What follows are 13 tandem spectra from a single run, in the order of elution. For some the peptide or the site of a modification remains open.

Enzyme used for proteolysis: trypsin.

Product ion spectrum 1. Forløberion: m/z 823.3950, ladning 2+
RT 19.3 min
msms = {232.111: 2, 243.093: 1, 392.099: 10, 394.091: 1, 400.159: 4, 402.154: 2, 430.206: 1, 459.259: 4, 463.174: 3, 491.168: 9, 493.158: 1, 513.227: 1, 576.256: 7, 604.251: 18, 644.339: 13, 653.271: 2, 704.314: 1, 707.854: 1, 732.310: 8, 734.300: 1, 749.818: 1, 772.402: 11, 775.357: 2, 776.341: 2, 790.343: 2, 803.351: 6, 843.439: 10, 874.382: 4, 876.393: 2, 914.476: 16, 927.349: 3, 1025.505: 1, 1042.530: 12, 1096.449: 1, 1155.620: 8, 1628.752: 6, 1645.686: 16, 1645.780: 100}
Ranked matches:
1. (+43.01)-MGC(+57.02)VIQAAQGQNVAR | fairly confident
Bonds covered: 9 of 14 | Stretches of unproven order: M1-G2, G10-Q11, N12-R15
Peak assignments: 392.099 is b3, 430.206 is int(GC(+57.02)VI), 459.259 is y4, 463.174 is a4, 491.168 is b4, 576.256 is a5, 604.251 is b5, 644.339 is y6, 704.314 is a6, 707.854 is y13^2+, 732.310 is b6, 772.402 is y7, 775.357 is a7, 803.351 is b7, 843.439 is y8, 874.382 is b8, 914.476 is y9, 1025.505 is y10-17, 1042.530 is y10, 1155.620 is y11, 1645.780 is precursor

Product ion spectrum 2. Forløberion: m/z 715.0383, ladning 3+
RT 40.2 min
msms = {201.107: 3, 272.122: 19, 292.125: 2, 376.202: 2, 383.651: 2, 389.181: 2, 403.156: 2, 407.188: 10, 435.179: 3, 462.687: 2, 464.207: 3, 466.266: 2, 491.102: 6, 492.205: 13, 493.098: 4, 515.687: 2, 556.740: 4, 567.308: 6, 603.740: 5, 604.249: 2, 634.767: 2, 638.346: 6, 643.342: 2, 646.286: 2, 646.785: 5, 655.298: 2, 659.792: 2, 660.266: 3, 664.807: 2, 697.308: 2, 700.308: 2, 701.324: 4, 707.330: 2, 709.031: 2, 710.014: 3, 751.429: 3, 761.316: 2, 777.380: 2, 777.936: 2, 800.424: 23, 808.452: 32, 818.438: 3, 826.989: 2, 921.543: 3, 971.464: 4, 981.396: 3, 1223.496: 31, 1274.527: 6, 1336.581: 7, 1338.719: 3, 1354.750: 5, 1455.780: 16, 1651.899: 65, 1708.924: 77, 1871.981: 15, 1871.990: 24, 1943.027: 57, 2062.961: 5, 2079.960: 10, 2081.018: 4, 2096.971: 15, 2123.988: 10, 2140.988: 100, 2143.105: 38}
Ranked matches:
1. AEAYGPVTQGIAK(+57.02)PVNDLSR | doubtful
Peak assignments: 272.122 is b3, 389.181 is int(AYGP), 407.188 is a4, 435.179 is b4, 492.205 is b5, 709.031 is precursor-18^3+, 777.936 is y14^2+, 800.424 is y7, 818.438 is b16-18^2+, 1354.750 is y12, 1455.780 is y13, 1651.899 is y15, 1708.924 is y16, 1871.990 is y17, 1943.027 is y18, 2143.105 is precursor

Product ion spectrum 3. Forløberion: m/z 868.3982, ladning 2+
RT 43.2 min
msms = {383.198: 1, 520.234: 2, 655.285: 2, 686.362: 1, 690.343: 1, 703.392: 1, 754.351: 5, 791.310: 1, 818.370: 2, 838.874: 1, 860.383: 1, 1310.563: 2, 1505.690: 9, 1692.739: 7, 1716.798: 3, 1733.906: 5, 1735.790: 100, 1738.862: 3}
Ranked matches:
1. TEPVPDQDELDQLSK and a sodium ion in place of a proton (+21.982 Da), position not fixed by the fragments | tentative
Peak assignments: 655.285 is y11^2+, 686.362 is y6-17, 703.392 is y6, 1505.690 is y13, 1735.790 is precursor

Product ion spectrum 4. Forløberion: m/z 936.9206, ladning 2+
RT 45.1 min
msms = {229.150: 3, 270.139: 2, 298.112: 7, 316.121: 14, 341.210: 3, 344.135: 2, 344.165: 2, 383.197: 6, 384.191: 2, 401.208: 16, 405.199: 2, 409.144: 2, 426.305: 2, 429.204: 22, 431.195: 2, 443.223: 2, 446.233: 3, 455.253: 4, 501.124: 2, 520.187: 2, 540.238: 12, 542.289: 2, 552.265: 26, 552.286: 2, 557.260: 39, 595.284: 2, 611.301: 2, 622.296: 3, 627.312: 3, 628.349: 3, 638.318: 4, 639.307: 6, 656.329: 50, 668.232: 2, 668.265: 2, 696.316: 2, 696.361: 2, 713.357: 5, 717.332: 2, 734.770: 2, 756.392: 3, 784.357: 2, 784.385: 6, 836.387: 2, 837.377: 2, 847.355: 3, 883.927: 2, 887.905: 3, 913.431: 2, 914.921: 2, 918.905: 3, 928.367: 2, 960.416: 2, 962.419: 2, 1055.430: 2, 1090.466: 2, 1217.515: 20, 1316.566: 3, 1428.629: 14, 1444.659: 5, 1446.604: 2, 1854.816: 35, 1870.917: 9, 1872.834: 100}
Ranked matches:
1. (+43.01)-GTNIQVGAENMYFEEK | fairly confident
Bonds covered: 10 of 15 | Stretches of unproven order: G1-T2, N10-Y12, E14-K16
Peak assignments: 298.112 is b3-18, 316.121 is b3, 405.199 is y3, 429.204 is b4, 540.238 is b5-17, 552.265 is y4, 557.260 is b5, 638.318 is b6-18, 639.307 is b6-17, 656.329 is b6, 713.357 is b7, 756.392 is a8, 784.385 is b8, 836.387 is y14^2+, 913.431 is b9, 960.416 is y7, 1217.515 is y10, 1316.566 is y11, 1444.659 is y12, 1872.834 is precursor

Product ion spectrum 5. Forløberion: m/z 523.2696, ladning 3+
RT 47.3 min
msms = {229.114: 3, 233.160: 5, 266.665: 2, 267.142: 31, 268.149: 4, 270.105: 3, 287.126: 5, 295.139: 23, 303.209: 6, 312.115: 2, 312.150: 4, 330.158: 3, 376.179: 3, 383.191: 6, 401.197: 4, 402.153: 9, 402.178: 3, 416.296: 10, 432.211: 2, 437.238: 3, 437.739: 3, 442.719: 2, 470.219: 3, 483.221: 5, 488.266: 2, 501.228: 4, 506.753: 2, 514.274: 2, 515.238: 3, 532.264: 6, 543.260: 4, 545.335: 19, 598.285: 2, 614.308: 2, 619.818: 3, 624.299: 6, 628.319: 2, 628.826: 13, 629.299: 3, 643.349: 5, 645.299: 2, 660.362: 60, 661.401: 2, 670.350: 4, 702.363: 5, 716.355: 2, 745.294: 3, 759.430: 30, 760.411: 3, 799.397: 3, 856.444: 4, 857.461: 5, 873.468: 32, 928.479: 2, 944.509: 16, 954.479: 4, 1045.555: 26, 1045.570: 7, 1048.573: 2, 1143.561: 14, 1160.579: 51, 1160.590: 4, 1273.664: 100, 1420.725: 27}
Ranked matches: unassigned

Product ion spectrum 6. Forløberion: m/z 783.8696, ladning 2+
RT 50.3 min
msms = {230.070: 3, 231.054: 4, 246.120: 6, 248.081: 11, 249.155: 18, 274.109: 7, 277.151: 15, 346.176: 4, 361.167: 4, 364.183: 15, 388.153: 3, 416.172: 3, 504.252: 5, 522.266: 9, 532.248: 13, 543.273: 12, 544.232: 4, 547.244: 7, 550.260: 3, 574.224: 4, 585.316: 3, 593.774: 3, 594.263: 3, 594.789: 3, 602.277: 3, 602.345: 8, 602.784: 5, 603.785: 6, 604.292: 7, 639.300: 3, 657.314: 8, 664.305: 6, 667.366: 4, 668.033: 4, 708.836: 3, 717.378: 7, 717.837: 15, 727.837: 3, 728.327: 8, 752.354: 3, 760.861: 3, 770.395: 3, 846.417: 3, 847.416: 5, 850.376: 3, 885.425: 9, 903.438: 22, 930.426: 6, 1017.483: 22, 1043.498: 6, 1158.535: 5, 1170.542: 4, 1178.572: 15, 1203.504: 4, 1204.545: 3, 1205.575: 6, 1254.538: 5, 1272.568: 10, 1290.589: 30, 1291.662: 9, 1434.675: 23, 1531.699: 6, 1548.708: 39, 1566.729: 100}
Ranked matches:
1. LYSWNGEDKLIN(+0.98)N | fairly confident
Bonds covered: 11 of 12 | Stretches of unproven order: L1-Y2
Peak assignments: 231.054 is y2-17, 248.081 is y2, 249.155 is a2, 277.151 is b2, 346.176 is b3-18, 361.167 is y3, 364.183 is b3, 522.266 is a4, 532.248 is b4-18, 547.244 is b9^2+, 550.260 is b4, 585.316 is y5-17, 593.774 is y10-17^2+, 594.789 is b10-18^2+, 602.277 is y10^2+, 602.345 is y5, 602.784 is y10^2+ isotope, 603.785 is b10^2+, 604.292 is b10^2+ isotope, 664.305 is b5, 708.836 is b12-18^2+, 717.378 is y6, 717.837 is b12^2+, 846.417 is y7, 850.376 is b7, 885.425 is y8-18, 903.438 is y8, 1017.483 is y9, 1272.568 is y11-18, 1290.589 is y11, 1434.675 is b12, 1566.729 is precursor

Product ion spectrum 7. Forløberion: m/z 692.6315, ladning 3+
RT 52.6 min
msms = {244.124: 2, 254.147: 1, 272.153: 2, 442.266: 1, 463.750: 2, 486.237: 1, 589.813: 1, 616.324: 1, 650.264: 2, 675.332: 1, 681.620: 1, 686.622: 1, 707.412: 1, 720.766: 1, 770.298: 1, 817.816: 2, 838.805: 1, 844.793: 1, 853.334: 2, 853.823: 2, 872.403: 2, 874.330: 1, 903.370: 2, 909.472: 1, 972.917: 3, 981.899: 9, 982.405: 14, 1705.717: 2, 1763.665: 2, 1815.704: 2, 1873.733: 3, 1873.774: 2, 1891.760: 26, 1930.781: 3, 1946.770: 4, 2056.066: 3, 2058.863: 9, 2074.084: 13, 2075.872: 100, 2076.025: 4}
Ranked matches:
1. IASVANC(+57.02)YEC(+57.02)YGIIYNK plus a potassium ion in place of a proton (+37.956 Da), site not determined | tentative
Peak assignments: 244.124 is y2-17, 254.147 is b3-18, 442.266 is b5, 686.622 is precursor-18^3+, 707.412 is y6, 817.816 is y12^2+, 853.334 is y13^2+, 981.899 is y16^2+, 982.405 is y16^2+ isotope, 1873.733 is y15-18, 1891.760 is y15, 2075.872 is precursor

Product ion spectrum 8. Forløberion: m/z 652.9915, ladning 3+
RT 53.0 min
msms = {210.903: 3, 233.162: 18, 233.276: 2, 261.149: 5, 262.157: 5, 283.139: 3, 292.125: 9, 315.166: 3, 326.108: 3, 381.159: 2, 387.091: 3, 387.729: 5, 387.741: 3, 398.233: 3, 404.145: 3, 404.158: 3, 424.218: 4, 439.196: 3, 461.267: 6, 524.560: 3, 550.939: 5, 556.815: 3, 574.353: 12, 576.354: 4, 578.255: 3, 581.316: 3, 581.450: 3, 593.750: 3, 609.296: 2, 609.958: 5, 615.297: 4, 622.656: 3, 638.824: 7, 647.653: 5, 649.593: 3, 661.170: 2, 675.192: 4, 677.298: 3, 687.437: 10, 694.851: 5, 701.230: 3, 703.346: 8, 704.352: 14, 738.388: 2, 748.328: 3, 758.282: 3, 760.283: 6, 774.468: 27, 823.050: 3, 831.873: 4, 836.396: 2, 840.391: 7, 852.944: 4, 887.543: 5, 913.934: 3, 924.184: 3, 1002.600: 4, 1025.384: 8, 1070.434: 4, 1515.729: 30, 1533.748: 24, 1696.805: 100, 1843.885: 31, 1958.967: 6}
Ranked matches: no confident match

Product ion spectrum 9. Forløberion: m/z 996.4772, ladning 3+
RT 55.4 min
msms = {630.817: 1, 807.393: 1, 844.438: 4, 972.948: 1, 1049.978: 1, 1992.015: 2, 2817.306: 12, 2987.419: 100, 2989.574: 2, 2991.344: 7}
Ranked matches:
1. (+57.02)-GLPAFGIYGHDVQEADDTSIPEDVKEK | doubtful
2. GLPAFGIYGH(+57.02)DVQEADDTSIPEDVKEK | doubtful
Peak assignments under the best match: 630.817 is y11^2+, 844.438 is y7, 2987.419 is precursor

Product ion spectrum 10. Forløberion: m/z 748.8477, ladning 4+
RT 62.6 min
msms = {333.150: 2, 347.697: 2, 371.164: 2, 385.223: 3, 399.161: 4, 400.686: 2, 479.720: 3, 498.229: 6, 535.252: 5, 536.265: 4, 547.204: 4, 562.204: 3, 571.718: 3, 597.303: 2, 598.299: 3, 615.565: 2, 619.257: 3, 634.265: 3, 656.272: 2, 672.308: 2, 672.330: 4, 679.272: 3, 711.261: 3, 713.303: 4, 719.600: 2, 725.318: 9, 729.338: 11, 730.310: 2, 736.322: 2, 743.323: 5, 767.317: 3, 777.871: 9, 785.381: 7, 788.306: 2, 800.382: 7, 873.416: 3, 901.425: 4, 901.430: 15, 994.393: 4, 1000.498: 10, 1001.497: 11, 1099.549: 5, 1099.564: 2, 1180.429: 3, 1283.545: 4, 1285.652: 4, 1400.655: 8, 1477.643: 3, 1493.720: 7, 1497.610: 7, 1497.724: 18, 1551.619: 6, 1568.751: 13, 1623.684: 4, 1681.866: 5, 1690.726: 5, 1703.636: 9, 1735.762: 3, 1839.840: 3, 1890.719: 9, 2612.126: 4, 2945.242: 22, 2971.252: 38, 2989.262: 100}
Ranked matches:
1. (+57.02)-SGSFYHTC(+57.02)GGSLIAPDWVVTAGHC(+57.02)ISR | doubtful
2. SGSFYH(+57.02)TC(+57.02)GGSLIAPDWVVTAGHC(+57.02)ISR | doubtful
Peak assignments under the best match: 385.223 is int(WVV), 547.204 is b10-18^2+, 562.204 is int(YHTC(+57.02)), 597.303 is int(PDWVV), 656.272 is b12^2+, 672.330 is y5, 729.338 is y6, 800.382 is y7, 901.430 is y8, 1000.498 is y9, 1001.497 is y9 isotope, 1099.564 is y10, 1180.429 is b11-18, 1285.652 is y11, 1400.655 is y12, 1477.643 is b14-18, 1497.724 is y13, 1568.751 is y14, 1681.866 is y15

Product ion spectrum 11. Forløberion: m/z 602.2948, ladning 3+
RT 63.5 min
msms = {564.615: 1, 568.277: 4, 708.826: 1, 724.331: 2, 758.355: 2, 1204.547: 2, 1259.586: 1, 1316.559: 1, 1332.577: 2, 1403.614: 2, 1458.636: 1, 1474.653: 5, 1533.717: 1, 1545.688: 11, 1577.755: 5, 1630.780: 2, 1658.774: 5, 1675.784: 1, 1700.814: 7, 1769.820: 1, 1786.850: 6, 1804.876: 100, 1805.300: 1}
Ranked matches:
1. NLDTLLHPQFDAAALK, carrying a calcium ion in place of two protons (+37.947 Da) at an undetermined site | doubtful
Peak assignments: 1332.577 is b11, 1403.614 is b12, 1474.653 is b13, 1545.688 is b14, 1577.755 is y14, 1630.780 is a15, 1658.774 is b15, 1804.876 is precursor

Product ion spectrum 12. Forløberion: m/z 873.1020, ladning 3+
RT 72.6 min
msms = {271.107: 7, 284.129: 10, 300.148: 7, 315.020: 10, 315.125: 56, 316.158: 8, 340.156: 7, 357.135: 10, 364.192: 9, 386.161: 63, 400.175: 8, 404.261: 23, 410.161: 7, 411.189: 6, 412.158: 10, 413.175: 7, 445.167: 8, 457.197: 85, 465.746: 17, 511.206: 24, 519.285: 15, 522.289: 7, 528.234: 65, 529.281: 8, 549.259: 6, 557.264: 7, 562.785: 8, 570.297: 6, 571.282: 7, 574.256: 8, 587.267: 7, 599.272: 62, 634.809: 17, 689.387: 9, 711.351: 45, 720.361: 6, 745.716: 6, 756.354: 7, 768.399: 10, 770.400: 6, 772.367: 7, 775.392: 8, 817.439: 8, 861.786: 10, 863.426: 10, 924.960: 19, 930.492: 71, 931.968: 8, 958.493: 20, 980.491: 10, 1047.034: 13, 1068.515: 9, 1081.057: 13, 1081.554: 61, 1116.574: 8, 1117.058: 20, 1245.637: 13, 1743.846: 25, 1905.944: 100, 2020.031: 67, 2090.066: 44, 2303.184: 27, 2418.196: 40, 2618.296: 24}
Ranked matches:
1. (+57.02)-AADAAAAIGEGLQAFC(+57.02)IPGSVADTRK | leaning
Peak assignments: 315.125 is b3, 386.161 is b4, 404.261 is y3, 457.197 is b5, 465.746 is y9^2+, 519.285 is y4, 522.289 is y10^2+, 528.234 is b6, 571.282 is a7, 599.272 is b7, 689.387 is y6, 711.351 is y13^2+, 775.392 is y14^2+, 924.960 is y17^2+, 930.492 is y9, 1068.515 is b12, 1081.057 is y21^2+, 1116.574 is y22^2+, 1905.944 is y18, 2090.066 is y20, 2303.184 is y23, 2418.196 is y24

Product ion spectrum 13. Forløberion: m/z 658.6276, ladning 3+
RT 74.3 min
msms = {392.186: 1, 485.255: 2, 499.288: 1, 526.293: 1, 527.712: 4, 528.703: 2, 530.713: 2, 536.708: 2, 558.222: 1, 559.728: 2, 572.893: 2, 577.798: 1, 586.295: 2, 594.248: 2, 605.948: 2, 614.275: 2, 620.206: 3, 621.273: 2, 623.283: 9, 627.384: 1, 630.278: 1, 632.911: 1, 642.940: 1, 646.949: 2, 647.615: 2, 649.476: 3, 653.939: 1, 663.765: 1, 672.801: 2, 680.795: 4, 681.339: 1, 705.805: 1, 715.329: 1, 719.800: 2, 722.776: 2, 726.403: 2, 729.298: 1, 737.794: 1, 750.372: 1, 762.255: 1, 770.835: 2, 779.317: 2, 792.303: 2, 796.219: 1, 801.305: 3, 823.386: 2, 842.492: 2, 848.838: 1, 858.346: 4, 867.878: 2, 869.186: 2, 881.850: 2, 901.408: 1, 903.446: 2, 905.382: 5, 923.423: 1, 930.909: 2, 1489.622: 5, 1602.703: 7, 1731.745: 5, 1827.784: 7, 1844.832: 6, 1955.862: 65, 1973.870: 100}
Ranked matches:
1. EIELEDGFENMGAQLIK and a calcium ion in place of two protons (+37.947 Da), position not fixed by the fragments | doubtful
2. EIELEDGFENMGAQIIK, carrying a calcium ion in place of two protons (+37.947 Da) at an undetermined site | doubtful
Peak assignments under the best match: 485.255 is b4, 614.275 is y11-18^2+, 623.283 is y11^2+, 680.795 is y12^2+, 1489.622 is y13, 1602.703 is y14, 1731.745 is y15, 1827.784 is b16, 1844.832 is y16, 1973.870 is precursor